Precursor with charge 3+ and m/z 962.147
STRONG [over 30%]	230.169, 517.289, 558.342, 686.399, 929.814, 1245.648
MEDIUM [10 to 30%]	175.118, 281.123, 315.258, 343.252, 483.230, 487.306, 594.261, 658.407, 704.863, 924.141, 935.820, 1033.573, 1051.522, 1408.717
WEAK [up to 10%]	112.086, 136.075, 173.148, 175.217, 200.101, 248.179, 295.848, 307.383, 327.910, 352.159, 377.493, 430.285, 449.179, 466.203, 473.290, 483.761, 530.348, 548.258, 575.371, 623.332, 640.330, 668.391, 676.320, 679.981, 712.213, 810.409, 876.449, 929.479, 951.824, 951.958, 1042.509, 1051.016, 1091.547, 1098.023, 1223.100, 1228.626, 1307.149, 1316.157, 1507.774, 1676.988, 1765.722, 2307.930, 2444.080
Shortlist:
* [+229.1629]-ISGAQPGS[+79.9663]GANQVYPDK[+229.1629]QNMQR - 99%
Taxon: Chlamydomonas reinhardtii
Observed mass: 2883.419 Da
Residues the ladder does not order: P6-Q12, P15-D16, N19-Q21
Fragment annotation: 112.09: immonium R-NH3 | 136.08: immonium Y | 175.12: y1 | 200.10: int(AQ) | 230.17: cleaved tag | 315.26: a1 | 343.25: b1 | 430.29: b2 | 473.29: int(DK[+229.1629]) | 487.31: b3 | 517.29: y6++ | 530.35: a4 | 548.26: y4 | 558.34: b4 | 623.33: y8++ | 658.41: a5 | 668.39: b5-H2O | 676.32: y5 | 686.40: b5 | 704.86: y9++ | 929.48: precursor-H3PO4+++ | 1033.57: y6 | 1051.02: y17-H3PO4++ | 1228.63: y8-NH3 | 1245.65: y8 | 1408.72: y9 | 1507.77: y10

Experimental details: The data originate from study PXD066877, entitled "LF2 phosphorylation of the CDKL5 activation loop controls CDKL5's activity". Organism of origin: Chlamydomonas reinhardtii. Conditions of this sample: method: TMT 6-plex, Q Exactive Plus. Digestion was done with trypsin. MS/MS fragmentation: HCD.